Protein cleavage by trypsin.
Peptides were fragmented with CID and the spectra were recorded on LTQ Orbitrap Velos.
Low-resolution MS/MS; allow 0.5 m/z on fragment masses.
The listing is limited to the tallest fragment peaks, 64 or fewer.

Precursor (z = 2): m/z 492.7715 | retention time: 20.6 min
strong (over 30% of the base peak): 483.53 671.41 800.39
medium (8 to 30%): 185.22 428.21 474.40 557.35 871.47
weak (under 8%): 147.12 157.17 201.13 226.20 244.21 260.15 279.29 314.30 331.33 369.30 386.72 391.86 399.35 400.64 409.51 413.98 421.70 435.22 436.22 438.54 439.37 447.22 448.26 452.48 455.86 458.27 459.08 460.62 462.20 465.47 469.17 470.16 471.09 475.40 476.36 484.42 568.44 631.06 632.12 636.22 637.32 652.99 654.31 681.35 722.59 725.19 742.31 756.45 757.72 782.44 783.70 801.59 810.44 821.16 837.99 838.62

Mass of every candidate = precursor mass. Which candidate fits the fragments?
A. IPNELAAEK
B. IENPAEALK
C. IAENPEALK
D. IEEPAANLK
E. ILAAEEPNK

IAENPEALK (C). Matching the b and y ions to the spectrum gives 4 for A, 11 for B, 17 for C, 8 for D and 6 for E.

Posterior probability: 99%
Ions assigned:
147.12	y1
157.17	a2
185.22	b2
331.33	y3
428.21	b4
436.22	y8^2
483.53	precursor-H2O^2
557.35	y5
637.32	b6-NH3
671.41	y6
782.44	y7-H2O
800.39	y7
801.59	y7+i
838.62	b8
871.47	y8